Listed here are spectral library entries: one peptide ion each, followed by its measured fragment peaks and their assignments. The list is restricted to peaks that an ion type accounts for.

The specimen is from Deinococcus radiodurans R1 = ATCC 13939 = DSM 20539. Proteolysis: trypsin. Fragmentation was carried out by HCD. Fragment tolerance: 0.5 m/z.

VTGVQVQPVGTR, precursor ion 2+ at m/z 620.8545
BEGIN PEAKS
	mz=173.1; I=21; annotation=a2
	mz=175.2; I=14; annotation=y1
	mz=183.2; I=20; annotation=b2-18
	mz=201.1; I=22; annotation=b2
	mz=240.2; I=40; annotation=b3-18
	mz=258.2; I=19; annotation=b3
	mz=357.3; I=16; annotation=b4
	mz=485.4; I=16; annotation=b5
	mz=529.4; I=68; annotation=y5
	mz=530.3; I=15; annotation=y5 isotope
	mz=556.4; I=9; annotation=a6
	mz=566.4; I=11; annotation=b6-18
	mz=567.4; I=22; annotation=b6-17
	mz=584.4; I=22; annotation=b6
	mz=657.5; I=92; annotation=y6
	mz=658.4; I=14; annotation=y6 isotope
	mz=756.6; I=87; annotation=y7
	mz=884.6; I=100; annotation=y8
	mz=908.4; I=8; annotation=b9
	mz=1023.6; I=12; annotation=y10-17
	mz=1040.7; I=24; annotation=y10
END PEAKS
Estimated probability: 0.99

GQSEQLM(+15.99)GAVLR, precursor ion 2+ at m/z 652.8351
BEGIN PEAKS
	mz=169.2; I=61; annotation=b2-17
	mz=175.1; I=49; annotation=y1
	mz=186.1; I=54; annotation=b2
	mz=255.3; I=24; annotation=b3-18
	mz=288.3; I=50; annotation=y2
	mz=384.1; I=17; annotation=b4-18
	mz=387.4; I=31; annotation=y3
	mz=458.3; I=21; annotation=y4
	mz=515.4; I=63; annotation=y5
	mz=516.3; I=26; annotation=y5 isotope
	mz=560.6; I=21; annotation=y10(2+)
	mz=662.4; I=69; annotation=y6
	mz=775.5; I=100; annotation=y7
	mz=903.6; I=44; annotation=y8
	mz=1032.7; I=43; annotation=y9
	mz=1119.8; I=52; annotation=y10
	mz=1120.8; I=26; annotation=y10 isotope
END PEAKS
Estimated probability: 0.99